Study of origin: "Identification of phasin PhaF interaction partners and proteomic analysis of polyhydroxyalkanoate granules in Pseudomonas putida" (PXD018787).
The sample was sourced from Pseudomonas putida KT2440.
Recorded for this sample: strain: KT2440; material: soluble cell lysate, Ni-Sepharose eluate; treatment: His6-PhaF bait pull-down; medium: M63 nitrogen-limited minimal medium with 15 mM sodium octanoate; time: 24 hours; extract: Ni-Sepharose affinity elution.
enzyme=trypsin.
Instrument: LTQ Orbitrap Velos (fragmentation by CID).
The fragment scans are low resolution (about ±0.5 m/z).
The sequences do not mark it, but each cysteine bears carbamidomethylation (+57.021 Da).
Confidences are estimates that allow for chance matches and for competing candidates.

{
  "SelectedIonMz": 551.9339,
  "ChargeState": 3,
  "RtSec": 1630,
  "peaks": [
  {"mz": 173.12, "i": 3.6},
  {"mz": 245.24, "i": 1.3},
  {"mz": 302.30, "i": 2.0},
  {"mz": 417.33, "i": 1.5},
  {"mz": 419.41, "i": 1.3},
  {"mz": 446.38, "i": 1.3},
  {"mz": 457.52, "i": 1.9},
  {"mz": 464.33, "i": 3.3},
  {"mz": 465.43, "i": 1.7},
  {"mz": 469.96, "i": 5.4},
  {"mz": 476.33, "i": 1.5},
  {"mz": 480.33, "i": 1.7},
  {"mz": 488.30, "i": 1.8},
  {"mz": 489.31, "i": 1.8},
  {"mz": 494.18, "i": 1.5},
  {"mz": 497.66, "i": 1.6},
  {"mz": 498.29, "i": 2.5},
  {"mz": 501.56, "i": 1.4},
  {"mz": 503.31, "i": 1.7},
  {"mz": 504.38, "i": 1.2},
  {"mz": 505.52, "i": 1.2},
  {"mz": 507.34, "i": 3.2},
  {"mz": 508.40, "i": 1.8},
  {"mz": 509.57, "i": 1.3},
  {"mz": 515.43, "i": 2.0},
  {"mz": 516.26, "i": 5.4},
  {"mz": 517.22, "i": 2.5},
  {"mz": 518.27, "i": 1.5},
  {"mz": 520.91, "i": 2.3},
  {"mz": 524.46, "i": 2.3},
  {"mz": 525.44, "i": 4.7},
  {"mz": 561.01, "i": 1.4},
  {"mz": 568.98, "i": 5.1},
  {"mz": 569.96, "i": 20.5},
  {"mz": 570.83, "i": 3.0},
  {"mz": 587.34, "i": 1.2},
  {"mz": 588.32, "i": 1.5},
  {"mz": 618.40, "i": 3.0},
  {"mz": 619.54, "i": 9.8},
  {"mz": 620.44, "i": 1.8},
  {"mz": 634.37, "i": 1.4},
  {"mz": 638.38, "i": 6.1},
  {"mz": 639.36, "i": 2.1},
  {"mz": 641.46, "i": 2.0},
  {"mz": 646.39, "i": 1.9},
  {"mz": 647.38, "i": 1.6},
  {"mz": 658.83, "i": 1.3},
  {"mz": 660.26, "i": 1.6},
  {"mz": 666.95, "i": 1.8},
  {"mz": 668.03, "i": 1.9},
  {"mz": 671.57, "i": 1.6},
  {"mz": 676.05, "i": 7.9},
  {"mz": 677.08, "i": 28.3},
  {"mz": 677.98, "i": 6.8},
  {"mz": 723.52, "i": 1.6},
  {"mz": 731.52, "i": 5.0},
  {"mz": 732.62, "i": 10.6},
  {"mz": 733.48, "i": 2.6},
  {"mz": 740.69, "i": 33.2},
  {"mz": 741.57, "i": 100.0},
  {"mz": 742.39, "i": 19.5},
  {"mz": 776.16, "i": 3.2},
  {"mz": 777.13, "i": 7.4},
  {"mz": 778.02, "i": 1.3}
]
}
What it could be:
* TAEDVAETAKSSTTSR, probability 0.99
Molecular formula: C65H112N20O30 | Precursor mass error: -3.3 ppm | Explained intensity: 66% | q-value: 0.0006 | Protein match: Polyhydroxyalkanoate granule-associated protein GA2 (PP_5007, Q88D21) | Residues: 61-76 | Residues the ladder does not order: A6-E7, T8-K10, T13-S15
Assigned peaks:
* 173.12 = b2
* 464.33 = y4
* 469.96 = y9^2+
* 498.29 = b5-18
* 516.26 = b5
* 517.22 = b5 M+1
* 569.96 = y11^2+
* 619.54 = y12^2+
* 638.38 = y6
* 639.36 = y6 M+1
* 677.08 = y13^2+
* 732.62 = y14-18^2+
* 740.69 = b15^2+
* 741.57 = y14^2+
* 777.13 = y15^2+